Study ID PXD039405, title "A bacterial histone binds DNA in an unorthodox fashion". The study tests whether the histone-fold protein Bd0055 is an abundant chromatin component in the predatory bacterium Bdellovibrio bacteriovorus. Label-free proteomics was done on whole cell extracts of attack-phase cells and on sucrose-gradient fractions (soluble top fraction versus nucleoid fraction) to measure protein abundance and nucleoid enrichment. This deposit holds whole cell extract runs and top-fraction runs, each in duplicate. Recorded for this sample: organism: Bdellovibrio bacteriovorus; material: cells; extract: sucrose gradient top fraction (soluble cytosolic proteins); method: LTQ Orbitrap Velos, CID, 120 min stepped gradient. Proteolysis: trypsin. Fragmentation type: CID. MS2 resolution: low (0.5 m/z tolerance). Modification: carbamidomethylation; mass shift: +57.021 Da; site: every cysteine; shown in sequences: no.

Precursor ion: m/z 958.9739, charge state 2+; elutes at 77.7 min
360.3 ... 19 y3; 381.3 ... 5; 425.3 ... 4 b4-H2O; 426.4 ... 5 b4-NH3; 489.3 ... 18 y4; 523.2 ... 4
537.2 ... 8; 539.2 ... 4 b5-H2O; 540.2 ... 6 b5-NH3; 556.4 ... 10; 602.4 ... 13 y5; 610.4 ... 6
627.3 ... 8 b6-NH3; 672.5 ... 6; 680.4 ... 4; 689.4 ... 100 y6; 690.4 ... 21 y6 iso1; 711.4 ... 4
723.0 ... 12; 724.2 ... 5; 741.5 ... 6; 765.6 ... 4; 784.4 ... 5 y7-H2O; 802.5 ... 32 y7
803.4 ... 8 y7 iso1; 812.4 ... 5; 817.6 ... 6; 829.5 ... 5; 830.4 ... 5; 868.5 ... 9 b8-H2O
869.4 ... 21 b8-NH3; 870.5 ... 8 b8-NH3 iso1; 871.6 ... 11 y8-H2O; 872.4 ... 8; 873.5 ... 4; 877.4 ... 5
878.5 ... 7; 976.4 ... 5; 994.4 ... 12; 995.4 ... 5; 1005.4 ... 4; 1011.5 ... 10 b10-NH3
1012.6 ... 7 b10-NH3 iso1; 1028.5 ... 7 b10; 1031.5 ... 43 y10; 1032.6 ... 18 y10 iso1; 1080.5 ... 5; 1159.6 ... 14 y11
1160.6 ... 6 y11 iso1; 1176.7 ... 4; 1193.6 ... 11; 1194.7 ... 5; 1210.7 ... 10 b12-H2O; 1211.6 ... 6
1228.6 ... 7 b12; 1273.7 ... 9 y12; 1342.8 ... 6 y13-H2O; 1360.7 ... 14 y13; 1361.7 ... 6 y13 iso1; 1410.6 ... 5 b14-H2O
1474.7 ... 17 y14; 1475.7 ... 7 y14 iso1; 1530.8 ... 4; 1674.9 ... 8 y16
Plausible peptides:
* QNSLNSNQAASISIEGQR (high, 99%)
PTMs: none
Elemental formula: C76H129N27O31
Precursor mass error: -0.8 ppm
Cleavages seen: 12 of 17
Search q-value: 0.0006
Precursor neutral mass: 1915.933 Da
Order not shown by the fragments: Q1-N2, S3-L4, G16-R18